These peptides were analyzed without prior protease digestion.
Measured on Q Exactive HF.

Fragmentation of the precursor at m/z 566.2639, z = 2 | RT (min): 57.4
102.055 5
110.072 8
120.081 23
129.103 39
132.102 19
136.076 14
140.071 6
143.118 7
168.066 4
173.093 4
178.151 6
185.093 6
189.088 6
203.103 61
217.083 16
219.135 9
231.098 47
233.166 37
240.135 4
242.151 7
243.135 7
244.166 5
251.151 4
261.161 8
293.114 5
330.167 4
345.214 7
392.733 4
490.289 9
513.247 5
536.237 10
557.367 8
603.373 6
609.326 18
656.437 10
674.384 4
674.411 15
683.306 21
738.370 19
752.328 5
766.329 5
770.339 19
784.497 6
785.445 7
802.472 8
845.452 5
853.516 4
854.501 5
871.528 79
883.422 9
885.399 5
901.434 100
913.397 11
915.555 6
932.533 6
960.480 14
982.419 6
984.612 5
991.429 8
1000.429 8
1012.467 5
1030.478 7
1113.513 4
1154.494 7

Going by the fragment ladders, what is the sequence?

The precursor ion (m/z 566.2639, charge 2+) has a neutral mass of 1130.513 Da.

y-ion ladder, read starting at the C-terminus, from H2O plus a proton (19.018):
y1 132.102: +113.084 = L/I
y2 219.135: +87.033 = S
y? 609.326: +390.191 = an unassigned stretch
y? 738.370: +129.044 = E
y? 901.434: +163.064 = Y
y? 1030.478: +129.044 = E
Mass difference, last y ion to MH+: 101.04 = T

Stepping through the b ions from the N-terminus, beginning from a proton (1.007):
b2 231.098: +230.091 = possibly E + T, or M + V (order not shown)
b? 766.329: +535.231 = an unassigned stretch
b? 913.397: +147.068 = F
b? 1000.429: +87.032 = S
Delta mass, final b ion to full peptide (MH+ minus water): 113.08 = L/I

The complement of y 609.326 lies 243.13 from b 766.329: possibly D + K, or R + S (order not shown)

These steps get as far as TEYE[gap 243.13]FSL, leaving the gaps open. L is written for L/I.

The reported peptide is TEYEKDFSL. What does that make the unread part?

The gap of 243.13 is KD, calculated 243.122.
Total: 1130.513 Da calculated, 1130.513 Da from the precursor.

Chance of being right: 99%
Fragment assignments: 132.102 y1, 219.135 y2, 609.326 y5, 738.370 y6, 901.434 y7, 1030.478 y8, 231.098 b2, 766.329 b6, 913.397 b7, 1000.429 b8, 883.422 y7-H2O, 1012.467 y8-H2O, 982.419 b8-H2O, 203.103 a2, 885.399 a7, 293.114 internal EY, 536.237 internal YEKD, 102.055 Imm-E, 120.081 Imm-F, 136.076 Imm-Y